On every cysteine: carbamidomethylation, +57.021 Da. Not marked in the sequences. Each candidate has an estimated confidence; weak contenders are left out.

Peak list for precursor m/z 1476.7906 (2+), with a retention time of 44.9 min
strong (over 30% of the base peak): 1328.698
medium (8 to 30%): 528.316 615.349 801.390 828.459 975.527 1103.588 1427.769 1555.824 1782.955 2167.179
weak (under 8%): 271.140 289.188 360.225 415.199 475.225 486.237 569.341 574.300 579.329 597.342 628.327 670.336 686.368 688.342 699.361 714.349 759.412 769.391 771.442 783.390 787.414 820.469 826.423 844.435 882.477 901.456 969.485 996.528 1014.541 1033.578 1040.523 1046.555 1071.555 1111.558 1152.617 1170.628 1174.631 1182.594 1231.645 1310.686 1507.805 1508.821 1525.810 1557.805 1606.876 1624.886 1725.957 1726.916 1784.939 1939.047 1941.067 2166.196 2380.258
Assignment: AAQFGVGGVGGLGVGGLGAVPGAGAFGGVSPAAAAK
Assignment confidence: 0.99
Runners-up: none found
Theoretical neutral mass: 2951.5617 Da
Explained intensity: 74%
Bonds covered: 23 of 35
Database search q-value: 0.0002
Neutral mass: 2951.567 Da
Annotation: 289.188 y3, 360.225 y4, 528.316 y6, 615.349 y7, 771.442 y9, 828.459 y10, 975.527 y11, 1046.555 y12, 1103.588 y13, 1174.631 y14, 1231.645 y15, 1328.698 y16, 1427.769 y17, 1555.824 y19, 1782.955 y22, 1939.047 y24, 271.140 b3, 574.300 b6, 688.342 b8, 787.414 b9, 844.435 b10, 901.456 b11, 1014.541 b12, 1071.555 b13, 1170.628 b14, 1525.810 b19, 1624.886 b20, 597.342 y7-H2O, 1310.686 y16-H2O, 670.336 b8-H2O, 826.423 b10-H2O, 996.528 b12-H2O, 1152.617 b14-H2O, 1507.805 b19-H2O, 1606.876 b20-H2O, 759.412 a9, 1508.821 b19-H2O isotope

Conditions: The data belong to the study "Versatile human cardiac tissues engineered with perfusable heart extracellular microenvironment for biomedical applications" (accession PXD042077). The sample material stems from Sus scrofa domesticus. Sample conditions: material: decellularized heart extracellular matrix hydrogel. Digest: trypsin. Recorded with HCD fragmentation (instrument: Q Exactive HF).